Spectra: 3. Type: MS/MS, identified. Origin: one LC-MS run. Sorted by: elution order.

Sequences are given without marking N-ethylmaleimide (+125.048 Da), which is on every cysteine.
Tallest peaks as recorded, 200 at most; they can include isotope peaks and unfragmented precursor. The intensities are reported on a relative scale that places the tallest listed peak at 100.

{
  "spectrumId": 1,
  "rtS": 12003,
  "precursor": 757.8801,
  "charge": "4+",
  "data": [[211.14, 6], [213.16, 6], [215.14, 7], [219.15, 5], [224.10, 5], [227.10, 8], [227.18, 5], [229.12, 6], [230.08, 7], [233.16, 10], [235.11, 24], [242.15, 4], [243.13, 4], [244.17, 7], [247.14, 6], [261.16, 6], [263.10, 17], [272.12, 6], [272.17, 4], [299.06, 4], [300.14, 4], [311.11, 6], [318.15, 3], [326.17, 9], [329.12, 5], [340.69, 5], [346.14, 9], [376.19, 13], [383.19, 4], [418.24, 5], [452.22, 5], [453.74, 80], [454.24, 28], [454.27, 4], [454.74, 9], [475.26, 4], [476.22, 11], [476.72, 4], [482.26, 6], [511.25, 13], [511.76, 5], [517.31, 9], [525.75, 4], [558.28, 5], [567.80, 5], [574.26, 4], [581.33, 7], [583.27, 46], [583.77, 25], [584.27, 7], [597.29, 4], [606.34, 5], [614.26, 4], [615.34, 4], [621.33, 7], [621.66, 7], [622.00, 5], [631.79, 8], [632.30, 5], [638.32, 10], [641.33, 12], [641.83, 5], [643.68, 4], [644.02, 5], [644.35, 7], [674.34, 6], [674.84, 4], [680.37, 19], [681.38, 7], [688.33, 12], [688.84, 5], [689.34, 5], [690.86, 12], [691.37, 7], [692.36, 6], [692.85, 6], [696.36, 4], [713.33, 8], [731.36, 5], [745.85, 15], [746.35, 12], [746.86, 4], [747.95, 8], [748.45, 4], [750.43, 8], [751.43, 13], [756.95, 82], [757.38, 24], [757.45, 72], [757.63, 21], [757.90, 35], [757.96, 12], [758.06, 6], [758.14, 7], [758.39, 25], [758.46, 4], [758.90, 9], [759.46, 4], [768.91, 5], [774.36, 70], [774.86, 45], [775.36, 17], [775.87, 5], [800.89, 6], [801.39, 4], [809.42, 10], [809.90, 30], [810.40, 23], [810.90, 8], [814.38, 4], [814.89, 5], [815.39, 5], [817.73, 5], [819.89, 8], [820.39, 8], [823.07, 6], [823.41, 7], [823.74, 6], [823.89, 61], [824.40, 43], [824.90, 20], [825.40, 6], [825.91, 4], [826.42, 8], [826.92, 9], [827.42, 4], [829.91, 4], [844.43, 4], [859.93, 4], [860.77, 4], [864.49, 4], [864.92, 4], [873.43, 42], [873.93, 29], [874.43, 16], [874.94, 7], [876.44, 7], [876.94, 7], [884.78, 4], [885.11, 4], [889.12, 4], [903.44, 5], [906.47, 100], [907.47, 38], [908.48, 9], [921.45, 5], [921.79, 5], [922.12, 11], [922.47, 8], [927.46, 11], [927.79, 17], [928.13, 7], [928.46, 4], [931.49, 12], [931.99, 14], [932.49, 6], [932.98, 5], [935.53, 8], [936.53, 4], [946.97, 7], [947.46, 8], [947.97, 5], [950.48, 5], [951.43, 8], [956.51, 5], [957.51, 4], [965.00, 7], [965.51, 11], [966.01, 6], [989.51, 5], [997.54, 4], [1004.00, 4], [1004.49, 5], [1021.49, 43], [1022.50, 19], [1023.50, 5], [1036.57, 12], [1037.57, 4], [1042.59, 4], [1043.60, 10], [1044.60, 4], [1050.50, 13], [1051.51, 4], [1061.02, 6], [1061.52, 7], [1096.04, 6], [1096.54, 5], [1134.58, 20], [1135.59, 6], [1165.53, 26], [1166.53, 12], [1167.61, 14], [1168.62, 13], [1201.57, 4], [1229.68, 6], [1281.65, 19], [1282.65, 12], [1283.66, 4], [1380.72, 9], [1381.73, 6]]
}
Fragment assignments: 418.24: y_3 +KDR, 517.31: y_4 +V, 680.37: y_5 +Y, 340.69: y_5 2+, 809.42: y_6 +E, 906.47: y_7 +P, 453.74: y_7 2+, 1021.49: y_8 +D, 511.25: y_8 2+, 1134.58: y_9 +I, 567.80: y_9 2+, 1281.65: y_10 +F, 641.33: y_10 2+, 1380.72: y_11 +V, 690.86: y_11 2+, 768.91: y_13 2+ +GV, 826.42: y_14 2+ +D, 931.49: y_16 2+ +PI, 621.33: y_16 3+, 889.12: y_23 3+, 263.10: b_2 +DF, 614.26: b_5 +VDH, 713.33: b_6 +V, 814.38: b_7 +T, 951.43: b_8 +H, 476.22: b_8 2+, 1050.50: b_9 +V, 525.75: b_9 2+, 1165.53: b_10 +D, 583.27: b_10 2+, 631.79: b_11 2+ +P, 688.33: b_12 2+ +I, 745.85: b_13 2+ +D, 774.36: b_14 2+ +G, 823.89: b_15 2+ +V, 873.43: b_16 2+ +V, 946.97: b_17 2+ +F, 1061.02: b_19 2+ +ID, 574.26: b_10-H2O 2+, 814.89: b_15-H2O 2+, 235.11: a_2, 757.38: precursor 4+, 211.14: internal-PI, 219.15: internal-FV-CO, 227.10: internal-PE, 229.12: internal-ID, 233.16: internal-FI-CO, 247.14: internal-FV, 261.16: internal-FI, 272.12: internal-DGV, 326.17: internal-DPI, 376.19: internal-FID, 383.19: internal-PIDG, 475.26: internal-VFID, 482.26: internal-PIDGV, 581.33: internal-PIDGVV, 454.24: y_7 2+ isotope, 454.74: y_7 2+ 2nd isotope, 476.72: b_8 2+ isotope, 511.76: y_8 2+ isotope, 583.77: b_10 2+ isotope, 584.27: b_10 2+ 2nd isotope, 621.66: y_16 3+ isotope, 622.00: y_16 3+ 2nd isotope, 632.30: b_11 2+ isotope, 641.83: y_10 2+ isotope, 681.38: y_5 isotope, 688.84: b_12 2+ isotope, 689.34: b_12 2+ 2nd isotope, 691.37: y_11 2+ isotope, 746.35: b_13 2+ isotope, 746.86: b_13 2+ 2nd isotope, 757.63: precursor 4+ isotope, 774.86: b_14 2+ isotope, 775.36: b_14 2+ 2nd isotope, 815.39: b_15-H2O 2+ isotope, 824.40: b_15 2+ isotope, 824.90: b_15 2+ 2nd isotope, 825.40: b_15 2+ 3rd isotope, 826.92: y_14 2+ isotope, 827.42: y_14 2+ 2nd isotope, 873.93: b_16 2+ isotope, 874.43: b_16 2+ 2nd isotope, 874.94: b_16 2+ 3rd isotope, 907.47: y_7 isotope, 908.48: y_7 2nd isotope, 931.99: y_16 2+ isotope, 932.49: y_16 2+ 2nd isotope, 947.46: b_17 2+ isotope, 947.97: b_17 2+ 2nd isotope, 1022.50: y_8 isotope, 1023.50: y_8 2nd isotope, 1051.51: b_9 isotope, 1061.52: b_19 2+ isotope, 1135.59: y_9 isotope, 1166.53: b_10 isotope, 1282.65: y_10 isotope, 1283.66: y_10 2nd isotope, 1381.73: y_11 isotope
Call: DFVDHVTHVDPIDGVVFIDPEYVKDR via the M+2 peak
Probability: 0.99
Modifications: none; Residues whose order the peaks leave open: D1-F2, D4-H5, K24-R26

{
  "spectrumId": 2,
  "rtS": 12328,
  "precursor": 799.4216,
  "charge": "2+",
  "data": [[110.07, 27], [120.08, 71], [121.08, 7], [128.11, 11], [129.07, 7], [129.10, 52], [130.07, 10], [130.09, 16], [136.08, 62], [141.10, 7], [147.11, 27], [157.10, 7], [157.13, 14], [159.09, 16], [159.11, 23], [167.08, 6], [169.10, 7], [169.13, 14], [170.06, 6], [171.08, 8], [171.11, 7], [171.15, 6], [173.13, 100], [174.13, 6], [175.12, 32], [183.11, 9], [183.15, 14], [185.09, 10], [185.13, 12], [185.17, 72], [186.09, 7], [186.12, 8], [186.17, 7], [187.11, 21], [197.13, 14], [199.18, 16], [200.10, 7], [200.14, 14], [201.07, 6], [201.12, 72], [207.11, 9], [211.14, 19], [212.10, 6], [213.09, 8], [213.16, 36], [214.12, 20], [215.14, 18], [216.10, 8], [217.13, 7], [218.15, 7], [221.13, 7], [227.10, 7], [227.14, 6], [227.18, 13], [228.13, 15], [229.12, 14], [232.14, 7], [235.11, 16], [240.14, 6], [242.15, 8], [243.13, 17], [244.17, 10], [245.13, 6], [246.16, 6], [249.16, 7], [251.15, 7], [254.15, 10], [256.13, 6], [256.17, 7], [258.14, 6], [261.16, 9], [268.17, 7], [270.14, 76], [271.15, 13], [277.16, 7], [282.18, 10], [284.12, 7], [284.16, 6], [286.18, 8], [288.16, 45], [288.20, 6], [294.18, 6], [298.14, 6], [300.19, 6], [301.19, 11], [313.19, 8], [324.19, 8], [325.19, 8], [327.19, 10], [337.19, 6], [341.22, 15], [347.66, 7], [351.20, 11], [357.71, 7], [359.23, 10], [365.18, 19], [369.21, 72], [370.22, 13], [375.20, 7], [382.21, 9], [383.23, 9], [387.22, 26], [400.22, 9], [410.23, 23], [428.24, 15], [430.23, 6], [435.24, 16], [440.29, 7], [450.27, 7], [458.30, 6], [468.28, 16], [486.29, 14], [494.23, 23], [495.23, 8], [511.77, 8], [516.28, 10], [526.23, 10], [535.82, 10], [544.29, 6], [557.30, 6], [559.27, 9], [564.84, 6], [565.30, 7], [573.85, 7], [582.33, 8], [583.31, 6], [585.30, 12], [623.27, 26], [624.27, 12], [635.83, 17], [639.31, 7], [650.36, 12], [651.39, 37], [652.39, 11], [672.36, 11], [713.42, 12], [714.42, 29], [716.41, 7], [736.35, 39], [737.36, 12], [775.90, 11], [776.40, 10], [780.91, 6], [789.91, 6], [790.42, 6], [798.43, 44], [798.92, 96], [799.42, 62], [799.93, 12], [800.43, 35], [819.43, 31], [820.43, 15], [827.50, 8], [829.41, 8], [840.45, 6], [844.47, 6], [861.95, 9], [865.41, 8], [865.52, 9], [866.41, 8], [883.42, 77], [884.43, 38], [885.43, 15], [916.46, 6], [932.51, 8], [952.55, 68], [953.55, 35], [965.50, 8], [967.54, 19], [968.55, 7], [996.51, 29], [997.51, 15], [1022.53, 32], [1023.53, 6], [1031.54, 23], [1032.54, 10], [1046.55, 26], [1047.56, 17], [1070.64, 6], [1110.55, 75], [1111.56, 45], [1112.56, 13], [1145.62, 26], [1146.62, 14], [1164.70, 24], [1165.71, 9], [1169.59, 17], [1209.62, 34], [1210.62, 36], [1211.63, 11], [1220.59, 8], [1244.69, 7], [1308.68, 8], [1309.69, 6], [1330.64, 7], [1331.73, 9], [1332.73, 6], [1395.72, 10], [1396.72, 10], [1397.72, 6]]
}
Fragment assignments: 147.11: y_1 +K, 218.15: y_2 +A, 365.18: y_3 +M[Oxidation], 494.23: y_4 +E, 623.27: y_5 +E, 736.35: y_6 +L, 883.42: y_7 +F, 996.51: y_8 +I, 1110.55: y_9 +N, 1209.62: y_10 +V, 1308.68: y_11 +V, 1395.72: y_12 +S, 201.12: b_2 +SL, 288.16: b_3 +S, 387.22: b_4 +V, 486.29: b_5 +V, 713.42: b_7 +NI, 129.10: y_1-H2O, 130.09: y_1-NH3, 200.14: y_2-H2O, 301.19: y_3-CH4SO, 430.23: y_4-CH4SO, 559.27: y_5-CH4SO, 672.36: y_6-CH4SO, 819.43: y_7-CH4SO, 865.41: y_7-H2O, 932.51: y_8-CH4SO, 1046.55: y_9-CH4SO, 1145.62: y_10-CH4SO, 1244.69: y_11-CH4SO, 1331.73: y_12-CH4SO, 183.11: b_2-H2O, 270.14: b_3-H2O, 369.21: b_4-H2O, 468.28: b_5-H2O, 582.33: b_6-H2O, 583.31: b_6-NH3, 173.13: a_2, 359.23: a_4, 458.30: a_5, 789.91: precursor-NH3 2+, 159.11: internal-SV-CO, 169.10: internal-SV-H2O, 186.12: internal-VN-CO, 187.11: internal-SV, 214.12: internal-VN, 215.14: internal-LE-CO, 228.13: internal-NI, 243.13: internal-LE, 261.16: internal-IF, 268.17: internal-SVV-H2O, 282.18: internal-LSV-H2O, 286.18: internal-SVV, 300.19: internal-LSV, 313.19: internal-VVN, 375.20: internal-NIF, 400.22: internal-SVVN, 120.08: immonium F, 121.08: immonium F isotope, 174.13: a_2 isotope, 271.15: b_3-H2O isotope, 370.22: b_4-H2O isotope, 495.23: y_4 isotope, 624.27: y_5 isotope, 714.42: b_7 isotope, 737.36: y_6 isotope, 790.42: precursor-NH3 2+ isotope, 820.43: y_7-CH4SO isotope, 866.41: y_7-H2O isotope, 884.43: y_7 isotope, 885.43: y_7 2nd isotope, 997.51: y_8 isotope, 1047.56: y_9-CH4SO isotope, 1111.56: y_9 isotope, 1112.56: y_9 2nd isotope, 1146.62: y_10-CH4SO isotope, 1210.62: y_10 isotope, 1211.63: y_10 2nd isotope, 1309.69: y_11 isotope, 1332.73: y_12-CH4SO isotope, 1396.72: y_12 isotope, 1397.72: y_12 2nd isotope
Call: SLSVVNIFLEEM[Oxidation]AK via the M+2 peak
Probability: 0.99
Modifications: oxidation on M12; Residues whose order the peaks leave open: S1-L2

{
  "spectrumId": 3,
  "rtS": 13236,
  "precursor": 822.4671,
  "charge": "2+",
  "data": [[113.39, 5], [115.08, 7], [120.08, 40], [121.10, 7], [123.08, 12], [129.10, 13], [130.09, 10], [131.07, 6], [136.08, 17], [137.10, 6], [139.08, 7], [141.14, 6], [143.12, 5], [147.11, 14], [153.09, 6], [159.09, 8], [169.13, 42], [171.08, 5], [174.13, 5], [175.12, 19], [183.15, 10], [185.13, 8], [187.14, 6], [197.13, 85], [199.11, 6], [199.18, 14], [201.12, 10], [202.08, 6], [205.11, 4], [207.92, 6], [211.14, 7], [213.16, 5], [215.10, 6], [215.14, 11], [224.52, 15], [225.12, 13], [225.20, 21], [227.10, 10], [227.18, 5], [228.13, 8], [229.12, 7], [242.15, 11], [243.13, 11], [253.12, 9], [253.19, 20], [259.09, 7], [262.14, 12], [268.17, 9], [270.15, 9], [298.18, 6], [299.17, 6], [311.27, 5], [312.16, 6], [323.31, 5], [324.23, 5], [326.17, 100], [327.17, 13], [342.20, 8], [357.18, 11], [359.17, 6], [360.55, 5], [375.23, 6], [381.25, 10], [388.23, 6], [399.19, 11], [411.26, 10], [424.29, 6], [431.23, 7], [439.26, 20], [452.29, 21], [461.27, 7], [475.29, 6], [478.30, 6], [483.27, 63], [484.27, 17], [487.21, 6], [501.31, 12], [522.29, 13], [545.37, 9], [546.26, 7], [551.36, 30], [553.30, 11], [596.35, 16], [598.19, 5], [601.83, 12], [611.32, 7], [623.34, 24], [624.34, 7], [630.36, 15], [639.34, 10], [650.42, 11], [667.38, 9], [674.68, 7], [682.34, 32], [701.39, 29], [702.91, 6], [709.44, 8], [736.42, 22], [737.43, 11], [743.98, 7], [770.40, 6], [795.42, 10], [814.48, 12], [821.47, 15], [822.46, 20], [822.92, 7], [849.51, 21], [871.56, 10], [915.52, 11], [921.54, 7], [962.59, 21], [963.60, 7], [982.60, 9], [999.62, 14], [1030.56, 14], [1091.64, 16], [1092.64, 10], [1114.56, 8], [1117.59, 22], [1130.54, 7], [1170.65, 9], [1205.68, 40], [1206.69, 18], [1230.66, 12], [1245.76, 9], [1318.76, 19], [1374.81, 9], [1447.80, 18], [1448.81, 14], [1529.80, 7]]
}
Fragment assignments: 147.11: y_1 +K, 262.14: y_2 +D, 375.23: y_3 +L, 522.29: y_4 +F, 623.34: y_5 +T, 736.42: y_6 +I, 849.51: y_7 +I, 962.59: y_8 +L, 1091.64: y_9 +E, 1205.68: y_10 +N, 1318.76: y_11 +L, 1447.80: y_12 +E, 197.13: b_2 +[Delta:H(2)C(2)]-VA, 326.17: b_3 +E, 439.26: b_4 +L, 553.30: b_5 +N, 682.34: b_6 +E, 795.42: b_7 +L, 129.10: y_1-H2O, 130.09: y_1-NH3, 169.13: a_2, 298.18: a_3, 411.26: a_4, 357.18: internal-ELN, 475.29: internal-IITF, 120.08: immonium F, 327.17: b_3 isotope, 624.34: y_5 isotope, 737.43: y_6 isotope, 963.60: y_8 isotope, 1092.64: y_9 isotope, 1206.69: y_10 isotope, 1448.81: y_12 isotope
Call: [Delta:H(2)C(2)]-VAELNELIITFLDK
Probability: 0.85
Modifications: an acetaldehyde adduct on the N-terminus; Residues whose order the peaks leave open: V1-A2

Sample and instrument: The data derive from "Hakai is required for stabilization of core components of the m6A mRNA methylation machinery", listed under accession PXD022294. This sample is of Drosophila melanogaster origin. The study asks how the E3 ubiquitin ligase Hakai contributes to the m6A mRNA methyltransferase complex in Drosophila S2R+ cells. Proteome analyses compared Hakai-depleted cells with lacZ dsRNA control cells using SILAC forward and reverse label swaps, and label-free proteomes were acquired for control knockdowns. The sample: strain: S2R+; material: cells; genotype: control knockdown (lacZ dsRNA). Digestion enzyme: trypsin. Spectra from Q Exactive Plus, fragmentation method HCD.